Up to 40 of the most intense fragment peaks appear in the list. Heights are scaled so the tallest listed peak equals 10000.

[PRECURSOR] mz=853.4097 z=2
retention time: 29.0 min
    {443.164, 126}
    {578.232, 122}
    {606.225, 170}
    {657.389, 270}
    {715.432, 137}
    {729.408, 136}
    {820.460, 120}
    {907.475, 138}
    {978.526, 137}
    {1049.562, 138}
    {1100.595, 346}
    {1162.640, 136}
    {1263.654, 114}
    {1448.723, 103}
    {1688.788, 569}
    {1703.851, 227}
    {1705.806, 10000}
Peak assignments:
- 715.432: y6
- 1100.595: y10
- 1263.654: y11 +Y
- 1448.723: y13 +NA
- 443.164: b4
- 606.225: b5 +Y
- 578.232: a5
- 1705.806: precursor
First choice: PC[Carbamidomethyl]NAYGNDVEVLNLK [probable]
Formula: C73H116N20O25S | Mass error: -5.4 ppm | Bonds covered: 4 of 14 | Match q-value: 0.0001 | Protein: alpha-glucosidase (PDIGIT_LOCUS1610, A0A9W4U4C5) | Protein positions: 149-163 | Stretches of unproven order: P1-C2, N3-A4, G6-V9, E10-K15

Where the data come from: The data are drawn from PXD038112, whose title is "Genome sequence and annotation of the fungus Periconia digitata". The origin of the sample is Periconia digitata. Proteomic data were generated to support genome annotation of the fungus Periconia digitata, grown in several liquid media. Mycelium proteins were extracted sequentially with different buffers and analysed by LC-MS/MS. Experimental condition: strain: Y3 (CNCM I-4278); material: mycelium. Enzyme: trypsin. Acquisition instrument: timsTOF Pro.